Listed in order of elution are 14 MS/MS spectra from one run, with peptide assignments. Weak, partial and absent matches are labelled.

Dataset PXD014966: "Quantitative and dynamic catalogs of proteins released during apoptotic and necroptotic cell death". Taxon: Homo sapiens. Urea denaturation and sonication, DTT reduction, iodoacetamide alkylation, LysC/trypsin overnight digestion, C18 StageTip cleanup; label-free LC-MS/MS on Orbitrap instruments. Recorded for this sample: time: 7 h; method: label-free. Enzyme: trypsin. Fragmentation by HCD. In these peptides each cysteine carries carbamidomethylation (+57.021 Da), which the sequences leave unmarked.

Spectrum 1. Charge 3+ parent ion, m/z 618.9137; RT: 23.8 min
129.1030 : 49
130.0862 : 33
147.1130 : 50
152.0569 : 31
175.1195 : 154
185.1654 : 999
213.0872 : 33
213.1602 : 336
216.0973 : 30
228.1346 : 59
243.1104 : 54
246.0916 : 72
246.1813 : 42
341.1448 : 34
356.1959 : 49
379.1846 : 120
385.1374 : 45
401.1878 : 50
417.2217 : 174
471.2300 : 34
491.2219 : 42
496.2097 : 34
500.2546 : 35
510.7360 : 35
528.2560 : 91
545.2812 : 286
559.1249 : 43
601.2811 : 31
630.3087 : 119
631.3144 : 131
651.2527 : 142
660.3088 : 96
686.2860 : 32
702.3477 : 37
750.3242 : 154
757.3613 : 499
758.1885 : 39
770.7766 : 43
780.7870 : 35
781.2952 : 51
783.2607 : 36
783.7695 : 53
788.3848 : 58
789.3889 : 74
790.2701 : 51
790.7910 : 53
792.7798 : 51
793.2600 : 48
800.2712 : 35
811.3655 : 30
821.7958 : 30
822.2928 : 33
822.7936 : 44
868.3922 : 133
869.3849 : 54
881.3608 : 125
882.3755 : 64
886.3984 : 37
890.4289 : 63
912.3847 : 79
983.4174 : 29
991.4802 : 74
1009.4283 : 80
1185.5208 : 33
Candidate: LVAGEM(ox)GQNEPDQGGQR + an iron(III) ion in place of three protons (+52.911 Da) (site open), probability 0.90
Protein: 3-hydroxyacyl-CoA dehydrogenase type-2 (HSD17B10, Q99714)
Interpreted peaks:
| m/z | ion |
|---|---|
| 185.1654 | a2 |
| 757.3613 | y7 |
| 213.1602 | b2 |
| 545.2812 | y5 |
| 417.2217 | y4 |
| 175.1195 | y1 |
| 868.3922 | y8-H2O |
| 379.1846 | y7++ |
| 660.3088 | y6 |
| 528.2560 | y5-NH3 |
| 228.1346 | int(VAG) |
| 869.3849 | y8-NH3 |
| 243.1104 | int(QN) |
| 822.7936 | y15++ M+2 |
| 886.3984 | y8 |
| 341.1448 | int(NEP) |
| 213.0872 | int(PD) |
| 822.2928 | y15++ M+1 |
| 1185.5208 | y11 |
| 821.7958 | y15++ |
| 983.4174 | y9-NH3 |

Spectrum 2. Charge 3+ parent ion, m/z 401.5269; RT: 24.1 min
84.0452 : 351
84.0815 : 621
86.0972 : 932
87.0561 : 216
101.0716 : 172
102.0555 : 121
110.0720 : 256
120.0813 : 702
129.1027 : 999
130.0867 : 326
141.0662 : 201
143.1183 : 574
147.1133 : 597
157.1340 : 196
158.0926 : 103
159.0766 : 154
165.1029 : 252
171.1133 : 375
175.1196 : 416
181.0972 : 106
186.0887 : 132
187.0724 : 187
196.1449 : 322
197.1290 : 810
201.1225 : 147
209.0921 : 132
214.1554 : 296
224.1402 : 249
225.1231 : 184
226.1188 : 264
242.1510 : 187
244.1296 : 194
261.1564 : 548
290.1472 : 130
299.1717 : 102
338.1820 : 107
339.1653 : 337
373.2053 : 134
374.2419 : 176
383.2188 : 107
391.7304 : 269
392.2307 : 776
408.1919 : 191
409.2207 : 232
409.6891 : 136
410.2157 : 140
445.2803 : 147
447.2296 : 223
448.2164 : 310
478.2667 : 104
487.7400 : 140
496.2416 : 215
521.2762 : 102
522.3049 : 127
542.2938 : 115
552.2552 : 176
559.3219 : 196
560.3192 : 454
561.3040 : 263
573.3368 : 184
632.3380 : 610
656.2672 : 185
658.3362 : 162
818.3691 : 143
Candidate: VGEVCHITCK, probability 0.95
Calculated monoisotopic mass: 1201.5584 Da
Precursor error: +0.4 ppm
Protein: Peptidyl-prolyl cis-trans isomerase FKBP4 (FKBP4, Q02790)
Interpreted peaks:
| m/z | ion |
|---|---|
| 129.1027 | a2 |
| 86.0972 | immonium L/I |
| 84.0815 | immonium K-NH3 |
| 147.1133 | y1 |
| 84.0452 | immonium E-H2O |
| 130.0867 | y1-NH3 |
| 110.0720 | immonium H |
| 408.1919 | y3 |
| 552.2552 | y9++ |
| 658.3362 | y5 |
| 818.3691 | y6 |
| 409.6891 | y6++ |
| 102.0555 | immonium E |
| 521.2762 | y4 |

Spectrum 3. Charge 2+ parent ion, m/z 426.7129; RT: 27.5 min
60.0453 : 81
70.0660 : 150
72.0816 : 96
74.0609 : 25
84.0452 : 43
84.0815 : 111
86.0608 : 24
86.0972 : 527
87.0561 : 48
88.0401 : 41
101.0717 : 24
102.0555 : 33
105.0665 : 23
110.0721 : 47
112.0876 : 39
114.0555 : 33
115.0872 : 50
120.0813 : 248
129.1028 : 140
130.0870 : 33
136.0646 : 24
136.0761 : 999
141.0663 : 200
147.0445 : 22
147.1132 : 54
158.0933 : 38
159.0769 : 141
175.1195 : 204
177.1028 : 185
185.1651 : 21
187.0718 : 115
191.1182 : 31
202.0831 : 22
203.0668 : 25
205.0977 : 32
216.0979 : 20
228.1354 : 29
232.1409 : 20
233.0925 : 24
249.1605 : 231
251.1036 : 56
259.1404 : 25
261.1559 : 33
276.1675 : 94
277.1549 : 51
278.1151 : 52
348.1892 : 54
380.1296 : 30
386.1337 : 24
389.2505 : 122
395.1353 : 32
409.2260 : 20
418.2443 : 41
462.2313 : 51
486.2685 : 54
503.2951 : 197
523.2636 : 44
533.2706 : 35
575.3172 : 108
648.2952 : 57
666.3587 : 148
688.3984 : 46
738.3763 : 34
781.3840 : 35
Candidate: ADYNLTR, probability 0.90
Calculated monoisotopic mass: 851.4137 Da
Precursor error: -2.9 ppm
Interpreted peaks:
| m/z | ion |
|---|---|
| 136.0761 | immonium Y |
| 86.0972 | immonium L/I |
| 175.1195 | y1 |
| 503.2951 | y4 |
| 666.3587 | y5 |
| 159.0769 | a2 |
| 389.2505 | y3 |
| 187.0718 | b2 |
| 276.1675 | y2 |
| 486.2685 | y4-NH3 |
| 278.1151 | int(YN) |
| 87.0561 | immonium N |
| 88.0401 | immonium D |
| 112.0876 | immonium R-NH3 |
| 158.0933 | y1-NH3 |
| 781.3840 | y6 |
| 228.1354 | int(NL) |
| 259.1404 | y2-NH3 |
| 74.0609 | immonium T |

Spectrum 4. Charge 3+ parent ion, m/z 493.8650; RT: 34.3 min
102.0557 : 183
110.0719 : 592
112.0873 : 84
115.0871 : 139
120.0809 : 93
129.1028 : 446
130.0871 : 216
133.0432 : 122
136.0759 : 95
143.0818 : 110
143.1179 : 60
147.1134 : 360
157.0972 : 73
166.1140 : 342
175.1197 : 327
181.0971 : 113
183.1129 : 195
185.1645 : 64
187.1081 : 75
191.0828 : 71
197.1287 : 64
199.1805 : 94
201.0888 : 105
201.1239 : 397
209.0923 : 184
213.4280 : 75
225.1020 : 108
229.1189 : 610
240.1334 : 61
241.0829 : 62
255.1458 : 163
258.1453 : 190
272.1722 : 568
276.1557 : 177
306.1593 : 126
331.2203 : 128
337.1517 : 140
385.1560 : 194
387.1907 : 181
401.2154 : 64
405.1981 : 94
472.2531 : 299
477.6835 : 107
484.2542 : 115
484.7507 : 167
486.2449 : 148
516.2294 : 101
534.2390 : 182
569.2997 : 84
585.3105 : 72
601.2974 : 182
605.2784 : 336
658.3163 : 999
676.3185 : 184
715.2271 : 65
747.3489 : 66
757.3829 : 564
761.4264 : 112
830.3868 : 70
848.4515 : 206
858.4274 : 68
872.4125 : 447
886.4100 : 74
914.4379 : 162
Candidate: EPQPEVAAAEEEK plus an iron(III) ion in place of three protons (+52.911 Da), site not determined, probability 0.90
Protein: Monocarboxylate transporter 4 (SLC16A3, O15427)
Interpreted peaks:
| m/z | ion |
|---|---|
| 658.3163 | y6-H2O |
| 129.1028 | y1-H2O |
| 147.1134 | y1 |
| 605.2784 | y5 |
| 130.0871 | y1-NH3 |
| 258.1453 | y2-H2O |
| 676.3185 | y6 |
| 209.0923 | b2-H2O |
| 102.0557 | a1 |
| 534.2390 | y4 |
| 387.1907 | y3-H2O |
| 276.1557 | y2 |
| 337.1517 | b3-H2O |
| 516.2294 | y4-H2O |
| 405.1981 | y3 |
| 747.3489 | y7 |
| 715.2271 | b6-H2O |

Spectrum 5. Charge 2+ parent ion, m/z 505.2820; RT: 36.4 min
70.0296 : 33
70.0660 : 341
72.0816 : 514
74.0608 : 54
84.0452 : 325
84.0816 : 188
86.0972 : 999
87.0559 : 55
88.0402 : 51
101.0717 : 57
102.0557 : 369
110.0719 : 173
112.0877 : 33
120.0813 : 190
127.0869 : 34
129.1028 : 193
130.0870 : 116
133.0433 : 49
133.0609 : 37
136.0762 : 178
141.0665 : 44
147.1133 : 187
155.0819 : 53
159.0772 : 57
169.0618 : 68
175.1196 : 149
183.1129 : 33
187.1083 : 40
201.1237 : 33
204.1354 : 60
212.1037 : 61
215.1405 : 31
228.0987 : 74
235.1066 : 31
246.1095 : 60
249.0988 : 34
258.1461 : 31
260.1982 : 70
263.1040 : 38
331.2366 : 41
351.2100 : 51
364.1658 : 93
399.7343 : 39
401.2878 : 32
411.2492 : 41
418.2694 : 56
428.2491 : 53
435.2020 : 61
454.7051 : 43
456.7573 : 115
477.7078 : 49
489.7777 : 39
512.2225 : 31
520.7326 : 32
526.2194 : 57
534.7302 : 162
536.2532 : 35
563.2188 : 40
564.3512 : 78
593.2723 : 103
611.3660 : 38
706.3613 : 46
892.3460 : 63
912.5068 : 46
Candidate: PGGPHYILR, probability 0.95
Calculated monoisotopic mass: 1008.5505 Da
Precursor error: -1.0 ppm
Protein: Delta-1-pyrroline-5-carboxylate dehydrogenase, mitochondrial (ALDH4A1, P30038)
Interpreted peaks:
| m/z | ion |
|---|---|
| 86.0972 | immonium L/I |
| 70.0660 | immonium P |
| 136.0762 | immonium Y |
| 110.0719 | immonium H |
| 175.1196 | y1 |
| 456.7573 | y8++ |
| 564.3512 | y4 |
| 212.1037 | b3 |
| 428.2491 | y7++ |
| 155.0819 | b2 |
| 351.2100 | y5++ |
| 912.5068 | y8 |
| 399.7343 | y6++ |
| 127.0869 | a2 |
| 112.0877 | immonium R-NH3 |
| 401.2878 | y3 |

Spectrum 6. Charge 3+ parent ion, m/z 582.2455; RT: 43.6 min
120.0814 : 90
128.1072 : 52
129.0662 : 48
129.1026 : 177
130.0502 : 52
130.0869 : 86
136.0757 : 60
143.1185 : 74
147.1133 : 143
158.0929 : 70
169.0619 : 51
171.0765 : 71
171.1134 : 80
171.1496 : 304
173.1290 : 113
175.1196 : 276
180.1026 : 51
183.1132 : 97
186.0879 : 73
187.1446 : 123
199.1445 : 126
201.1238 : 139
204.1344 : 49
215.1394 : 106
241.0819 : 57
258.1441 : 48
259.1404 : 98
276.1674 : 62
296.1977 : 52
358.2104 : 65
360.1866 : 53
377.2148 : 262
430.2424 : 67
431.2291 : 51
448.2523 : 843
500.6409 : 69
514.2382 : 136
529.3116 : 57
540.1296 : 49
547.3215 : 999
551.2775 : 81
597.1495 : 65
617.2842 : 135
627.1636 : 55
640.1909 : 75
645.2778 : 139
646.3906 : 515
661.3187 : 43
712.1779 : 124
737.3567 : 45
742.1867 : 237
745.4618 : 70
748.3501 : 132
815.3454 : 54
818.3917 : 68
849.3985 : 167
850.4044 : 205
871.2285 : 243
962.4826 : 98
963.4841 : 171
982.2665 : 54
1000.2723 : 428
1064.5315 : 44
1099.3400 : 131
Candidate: VQGSDSDEEVVVATTR + an iron(III) ion in place of three protons (+52.911 Da) (site open), probability 0.90
Protein: Valine--tRNA ligase (VARS1, P26640)
Interpreted peaks:
| m/z | ion |
|---|---|
| 547.3215 | y5 |
| 448.2523 | y4 |
| 646.3906 | y6 |
| 1000.2723 | b9 |
| 171.1496 | int(VV-CO) |
| 175.1196 | y1 |
| 377.2148 | y3 |
| 871.2285 | b8 |
| 742.1867 | b7 |
| 1099.3400 | b10 |
| 199.1445 | int(VV) |
| 259.1404 | y2-NH3 |
| 551.2775 | y10-NH3++ |
| 171.1134 | int(VA) |
| 143.1185 | int(VA-CO) |
| 186.0879 | int(QG) |
| 158.0929 | y1-NH3 |
| 745.4618 | y7 |
| 430.2424 | y4-H2O |
| 276.1674 | y2 |
| 529.3116 | y5-H2O |
| 627.1636 | b6 |
| 982.2665 | b9-H2O |
| 360.1866 | y3-NH3 |
| 431.2291 | y4-NH3 |
| 540.1296 | b5 |

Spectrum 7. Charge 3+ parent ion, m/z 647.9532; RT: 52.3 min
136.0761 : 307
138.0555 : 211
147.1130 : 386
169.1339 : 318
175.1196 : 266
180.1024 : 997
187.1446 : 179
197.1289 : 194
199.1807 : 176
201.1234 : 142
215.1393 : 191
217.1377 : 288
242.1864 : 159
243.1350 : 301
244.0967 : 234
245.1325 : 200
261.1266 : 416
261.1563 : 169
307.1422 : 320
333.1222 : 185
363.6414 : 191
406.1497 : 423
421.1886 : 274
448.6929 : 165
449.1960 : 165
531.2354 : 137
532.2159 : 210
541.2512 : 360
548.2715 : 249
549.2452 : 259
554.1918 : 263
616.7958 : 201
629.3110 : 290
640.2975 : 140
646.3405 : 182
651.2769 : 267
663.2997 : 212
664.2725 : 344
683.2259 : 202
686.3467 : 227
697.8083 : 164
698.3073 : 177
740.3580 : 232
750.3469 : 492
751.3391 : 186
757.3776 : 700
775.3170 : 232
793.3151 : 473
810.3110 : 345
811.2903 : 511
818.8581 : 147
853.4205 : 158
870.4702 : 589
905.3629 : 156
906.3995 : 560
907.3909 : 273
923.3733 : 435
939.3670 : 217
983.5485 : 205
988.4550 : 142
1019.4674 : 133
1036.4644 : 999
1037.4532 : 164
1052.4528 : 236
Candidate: unassigned

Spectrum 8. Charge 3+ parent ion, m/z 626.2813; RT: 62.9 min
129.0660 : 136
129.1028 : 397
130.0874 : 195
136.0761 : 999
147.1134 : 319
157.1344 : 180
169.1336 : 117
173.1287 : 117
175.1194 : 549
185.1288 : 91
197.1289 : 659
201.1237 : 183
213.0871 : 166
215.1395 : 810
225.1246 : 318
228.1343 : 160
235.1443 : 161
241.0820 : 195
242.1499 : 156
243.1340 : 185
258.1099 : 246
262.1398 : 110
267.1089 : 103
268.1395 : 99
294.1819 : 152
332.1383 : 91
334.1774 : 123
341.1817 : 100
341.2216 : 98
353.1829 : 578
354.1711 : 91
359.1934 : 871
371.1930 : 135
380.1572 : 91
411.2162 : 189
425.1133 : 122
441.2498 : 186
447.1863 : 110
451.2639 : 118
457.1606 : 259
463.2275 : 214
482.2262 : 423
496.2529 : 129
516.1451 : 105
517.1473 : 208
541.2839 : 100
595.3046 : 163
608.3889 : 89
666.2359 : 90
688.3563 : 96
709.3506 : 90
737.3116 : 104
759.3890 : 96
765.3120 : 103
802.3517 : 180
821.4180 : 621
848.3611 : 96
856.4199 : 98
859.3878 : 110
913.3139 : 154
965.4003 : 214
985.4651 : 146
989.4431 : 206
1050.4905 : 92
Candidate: ELQELVQYPVEHPDK with an iron(III) ion in place of three protons (+52.911 Da); the site is not settled, probability 0.90
Protein: Transitional endoplasmic reticulum ATPase (VCP, P55072)
Interpreted peaks:
| m/z | ion |
|---|---|
| 136.0761 | immonium Y |
| 359.1934 | y3 |
| 215.1395 | a2 |
| 197.1289 | int(PV) |
| 821.4180 | y7 |
| 353.1829 | b3-H2O |
| 129.1028 | y1-H2O |
| 147.1134 | y1 |
| 225.1246 | b2-H2O |
| 130.0874 | y1-NH3 |
| 411.2162 | y7++ |
| 243.1340 | b2 |
| 213.0871 | int(PD) |
| 228.1343 | int(VQ) |
| 242.1499 | int(LQ) |
| 371.1930 | b3 |
| 496.2529 | y4 |
| 169.1336 | int(PV-CO) |
| 262.1398 | y2 |
| 737.3116 | a6 |
| 267.1089 | int(EH) |
| 765.3120 | b6 |
| 341.1817 | y3-H2O |
| 341.2216 | int(LVQ) |
| 354.1711 | b3-NH3 |
| 666.2359 | b5 |

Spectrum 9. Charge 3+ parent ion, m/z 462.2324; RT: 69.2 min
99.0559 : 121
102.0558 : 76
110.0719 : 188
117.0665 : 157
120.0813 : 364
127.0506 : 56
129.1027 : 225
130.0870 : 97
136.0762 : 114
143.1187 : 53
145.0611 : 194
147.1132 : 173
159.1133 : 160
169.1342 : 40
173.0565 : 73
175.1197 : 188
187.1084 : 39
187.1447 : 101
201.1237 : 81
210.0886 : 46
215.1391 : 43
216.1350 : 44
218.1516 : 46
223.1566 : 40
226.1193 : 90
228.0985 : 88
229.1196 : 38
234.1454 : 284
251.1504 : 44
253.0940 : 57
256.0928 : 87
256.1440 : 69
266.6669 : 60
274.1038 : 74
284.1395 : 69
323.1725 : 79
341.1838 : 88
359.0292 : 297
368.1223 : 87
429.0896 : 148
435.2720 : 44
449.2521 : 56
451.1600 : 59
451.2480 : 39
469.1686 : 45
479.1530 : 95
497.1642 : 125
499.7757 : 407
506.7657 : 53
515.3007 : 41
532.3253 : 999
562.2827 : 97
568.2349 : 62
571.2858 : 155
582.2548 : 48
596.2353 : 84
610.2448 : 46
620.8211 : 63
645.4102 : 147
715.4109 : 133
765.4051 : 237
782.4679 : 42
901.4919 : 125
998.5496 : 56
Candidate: GSVEDDHIPFLR, probability 0.99
Calculated monoisotopic mass: 1383.6783 Da
Precursor error: -2.1 ppm
Protein: Glutaminyl-peptide cyclotransferase-like protein (QPCTL, Q9NXS2)
Termini: one end was not made by the enzyme
Interpreted peaks:
| m/z | ion |
|---|---|
| 532.3253 | y4 |
| 120.0813 | immonium F |
| 145.0611 | b2 |
| 175.1197 | y1 |
| 110.0719 | immonium H |
| 117.0665 | a2 |
| 571.2858 | y9++ |
| 645.4102 | y5 |
| 497.1642 | int(EDDH) |
| 562.2827 | y9-H2O++ |
| 226.1193 | b3-H2O |
| 368.1223 | int(DDH) |
| 102.0558 | immonium E |
| 620.8211 | y10++ |
| 266.6669 | y4++ |
| 449.2521 | y7++ |
| 127.0506 | b2-H2O |
| 506.7657 | y8++ |
| 216.1350 | a3 |
| 435.2720 | y3 |
| 782.4679 | y6 |
| 515.3007 | y4-NH3 |

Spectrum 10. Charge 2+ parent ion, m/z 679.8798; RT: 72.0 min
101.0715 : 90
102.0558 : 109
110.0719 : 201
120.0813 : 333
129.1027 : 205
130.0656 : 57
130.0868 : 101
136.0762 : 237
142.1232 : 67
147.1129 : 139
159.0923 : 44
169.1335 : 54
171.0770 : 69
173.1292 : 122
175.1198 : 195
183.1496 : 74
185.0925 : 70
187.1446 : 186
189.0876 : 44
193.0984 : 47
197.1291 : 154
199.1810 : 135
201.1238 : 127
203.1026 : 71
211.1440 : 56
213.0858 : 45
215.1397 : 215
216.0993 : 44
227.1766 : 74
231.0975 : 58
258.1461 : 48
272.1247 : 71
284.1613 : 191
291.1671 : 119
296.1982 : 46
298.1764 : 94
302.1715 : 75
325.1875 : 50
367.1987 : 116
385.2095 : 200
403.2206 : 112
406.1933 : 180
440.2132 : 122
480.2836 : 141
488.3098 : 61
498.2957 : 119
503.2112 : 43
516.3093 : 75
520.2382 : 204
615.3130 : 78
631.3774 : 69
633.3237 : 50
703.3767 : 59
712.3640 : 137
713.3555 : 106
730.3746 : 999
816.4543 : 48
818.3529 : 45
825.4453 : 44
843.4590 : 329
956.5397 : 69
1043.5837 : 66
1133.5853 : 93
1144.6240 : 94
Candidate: ITTSLLPINN(deam)GSK, probability 0.98
Calculated monoisotopic mass: 1357.7453 Da
Precursor error: -0.2 ppm
Protein: Sorting nexin-1 (SNX1, Q13596)
Interpreted peaks:
| m/z | ion |
|---|---|
| 730.3746 | y7 |
| 843.4590 | y8 |
| 215.1397 | b2 |
| 129.1027 | y1-H2O |
| 520.2382 | y5 |
| 385.2095 | b4-H2O |
| 284.1613 | int(TSL-H2O) |
| 187.1446 | a2 |
| 406.1933 | y4 |
| 197.1291 | b2-H2O |
| 147.1129 | y1 |
| 712.3640 | y7-H2O |
| 199.1810 | int(LL-CO) |
| 201.1238 | int(SL) |
| 440.2132 | int(PINN(deam)) |
| 173.1292 | int(SL-CO) |
| 291.1671 | y3 |
| 498.2957 | b5-H2O |
| 403.2206 | b4 |
| 713.3555 | y7-NH3 |
| 130.0868 | y1-NH3 |
| 298.1764 | b3-H2O |
| 1144.6240 | y11 |
| 615.3130 | y6-H2O |
| 302.1715 | int(TSL) |
| 516.3093 | b5 |
| 183.1496 | int(LP-CO) |
| 227.1766 | int(LL) |
| 203.1026 | int(TT) |
| 185.0925 | int(TT-H2O) |
| 171.0770 | int(TS-H2O) |
| 956.5397 | y9 |
| 1043.5837 | y10 |
| 488.3098 | a5 |
| 211.1440 | int(LP) |
| 325.1875 | int(PIN) |
| 633.3237 | y6 |
| 825.4453 | y8-H2O |
| 189.0876 | int(TS) |
| 503.2112 | y5-NH3 |

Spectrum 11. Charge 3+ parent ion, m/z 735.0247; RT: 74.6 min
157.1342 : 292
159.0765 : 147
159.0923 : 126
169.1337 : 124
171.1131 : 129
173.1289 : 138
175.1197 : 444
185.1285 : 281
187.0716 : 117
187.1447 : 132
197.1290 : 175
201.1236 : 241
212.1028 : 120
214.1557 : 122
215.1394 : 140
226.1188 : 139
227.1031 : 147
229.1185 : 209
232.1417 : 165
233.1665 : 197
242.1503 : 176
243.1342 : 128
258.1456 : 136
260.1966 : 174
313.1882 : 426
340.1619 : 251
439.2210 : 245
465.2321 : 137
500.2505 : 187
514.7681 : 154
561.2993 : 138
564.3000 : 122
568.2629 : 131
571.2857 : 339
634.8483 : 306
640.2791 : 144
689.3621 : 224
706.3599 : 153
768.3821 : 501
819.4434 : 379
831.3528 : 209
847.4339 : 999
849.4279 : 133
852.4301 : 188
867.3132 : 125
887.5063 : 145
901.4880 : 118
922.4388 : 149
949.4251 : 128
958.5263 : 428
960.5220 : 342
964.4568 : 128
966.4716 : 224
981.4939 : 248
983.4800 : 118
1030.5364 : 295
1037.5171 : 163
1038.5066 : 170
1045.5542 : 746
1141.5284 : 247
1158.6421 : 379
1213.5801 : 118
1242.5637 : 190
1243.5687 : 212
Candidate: RVEDAYILTCNVSLEYEK via the M+1 peak, probability 0.45
Interpreted peaks:
| m/z | ion |
|---|---|
| 847.4339 | b7 |
| 768.3821 | y6 |
| 819.4434 | a7 |
| 960.5220 | b8 |
| 571.2857 | b5 |
| 981.4939 | y8 |
| 1141.5284 | y9 |
| 439.2210 | y3 |
| 1243.5687 | y10 M+1 |
| 1242.5637 | y10 |
| 500.2505 | b4 |
| 258.1456 | y2-H2O |
| 568.2629 | y4 |
| 964.4568 | y8-NH3 |

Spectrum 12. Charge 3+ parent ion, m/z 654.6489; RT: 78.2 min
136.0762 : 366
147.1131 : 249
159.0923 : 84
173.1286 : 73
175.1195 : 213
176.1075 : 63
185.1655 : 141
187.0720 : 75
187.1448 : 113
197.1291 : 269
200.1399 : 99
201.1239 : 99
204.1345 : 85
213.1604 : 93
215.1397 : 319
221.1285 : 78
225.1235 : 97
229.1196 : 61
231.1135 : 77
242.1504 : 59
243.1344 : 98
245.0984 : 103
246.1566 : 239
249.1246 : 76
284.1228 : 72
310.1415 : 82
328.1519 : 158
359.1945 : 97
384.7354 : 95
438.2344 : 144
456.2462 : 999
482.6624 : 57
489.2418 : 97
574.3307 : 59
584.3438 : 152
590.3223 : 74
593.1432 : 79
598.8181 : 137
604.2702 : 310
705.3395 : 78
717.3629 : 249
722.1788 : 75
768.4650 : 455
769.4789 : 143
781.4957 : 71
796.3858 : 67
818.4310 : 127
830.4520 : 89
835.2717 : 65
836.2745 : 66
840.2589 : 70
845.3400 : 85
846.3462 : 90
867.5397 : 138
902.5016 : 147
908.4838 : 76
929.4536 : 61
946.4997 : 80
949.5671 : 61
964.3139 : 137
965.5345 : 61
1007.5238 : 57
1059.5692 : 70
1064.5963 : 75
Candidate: EIEGEEIEIVLAKPPDK + an iron(III) ion in place of three protons (+52.911 Da) (site open), probability 0.40
Interpreted peaks:
| m/z | ion |
|---|---|
| 456.2462 | y4 |
| 768.4650 | y7 |
| 215.1397 | a2 |
| 147.1131 | y1 |
| 584.3438 | y5 |
| 438.2344 | y4-H2O |
| 867.5397 | y8 |
| 964.3139 | b8-H2O |
| 243.1344 | b2 |
| 225.1235 | b2-H2O |
| 359.1945 | y3 |
| 384.7354 | y7++ |
| 310.1415 | int(PPD) |
| 593.1432 | b5-H2O |
| 722.1788 | b6-H2O |
| 836.2745 | b7-H2O M+1 |
| 835.2717 | b7-H2O |

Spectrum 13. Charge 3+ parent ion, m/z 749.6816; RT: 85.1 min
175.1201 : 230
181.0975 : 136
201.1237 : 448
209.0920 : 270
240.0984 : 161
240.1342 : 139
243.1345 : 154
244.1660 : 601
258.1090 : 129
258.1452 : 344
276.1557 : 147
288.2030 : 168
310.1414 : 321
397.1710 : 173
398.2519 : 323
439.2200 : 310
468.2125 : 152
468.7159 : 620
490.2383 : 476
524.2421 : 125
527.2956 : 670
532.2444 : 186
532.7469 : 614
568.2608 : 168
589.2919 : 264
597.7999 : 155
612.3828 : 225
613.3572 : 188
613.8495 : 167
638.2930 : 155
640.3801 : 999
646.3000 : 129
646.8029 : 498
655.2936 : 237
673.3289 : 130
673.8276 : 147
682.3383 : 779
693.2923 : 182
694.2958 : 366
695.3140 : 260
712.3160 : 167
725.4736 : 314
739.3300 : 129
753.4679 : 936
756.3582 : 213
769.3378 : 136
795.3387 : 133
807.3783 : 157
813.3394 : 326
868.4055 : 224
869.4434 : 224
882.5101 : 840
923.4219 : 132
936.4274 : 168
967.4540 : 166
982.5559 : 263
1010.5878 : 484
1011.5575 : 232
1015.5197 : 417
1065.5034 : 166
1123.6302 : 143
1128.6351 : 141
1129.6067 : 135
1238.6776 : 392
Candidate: RIQEIIEQLDVTTSEYEK with an iron(III) ion in place of three protons (+52.911 Da); the site is not settled, probability 0.90
Protein: 60 kDa heat shock protein, mitochondrial (HSPD1, P10809)
Interpreted peaks:
| m/z | ion |
|---|---|
| 640.3801 | b5 |
| 753.4679 | b6 |
| 527.2956 | b4 |
| 258.1452 | y2-H2O |
| 398.2519 | b3 |
| 725.4736 | a6 |
| 439.2200 | y3 |
| 655.2936 | y5 |
| 612.3828 | a5 |
| 532.2444 | b8++ |
| 568.2608 | y4 |
| 468.2125 | b7++ |
| 276.1557 | y2 |
| 795.3387 | y13-H2O++ |
| 646.3000 | b10++ |

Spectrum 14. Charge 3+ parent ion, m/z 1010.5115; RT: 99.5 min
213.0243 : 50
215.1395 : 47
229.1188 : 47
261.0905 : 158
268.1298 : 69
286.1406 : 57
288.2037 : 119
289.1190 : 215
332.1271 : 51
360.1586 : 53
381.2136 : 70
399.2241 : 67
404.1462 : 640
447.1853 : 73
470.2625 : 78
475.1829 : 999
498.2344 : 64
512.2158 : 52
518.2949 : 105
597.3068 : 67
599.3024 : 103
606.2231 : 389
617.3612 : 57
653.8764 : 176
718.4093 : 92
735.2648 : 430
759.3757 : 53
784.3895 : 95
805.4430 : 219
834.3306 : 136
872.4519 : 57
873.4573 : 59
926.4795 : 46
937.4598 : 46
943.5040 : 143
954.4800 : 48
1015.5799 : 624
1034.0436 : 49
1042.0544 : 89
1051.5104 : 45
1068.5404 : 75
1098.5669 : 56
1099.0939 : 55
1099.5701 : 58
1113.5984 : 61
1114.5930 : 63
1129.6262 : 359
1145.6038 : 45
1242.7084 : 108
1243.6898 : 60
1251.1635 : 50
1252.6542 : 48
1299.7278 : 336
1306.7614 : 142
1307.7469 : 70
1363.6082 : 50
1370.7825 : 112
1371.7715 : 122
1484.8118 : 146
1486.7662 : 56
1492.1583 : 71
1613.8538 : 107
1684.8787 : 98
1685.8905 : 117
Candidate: unassigned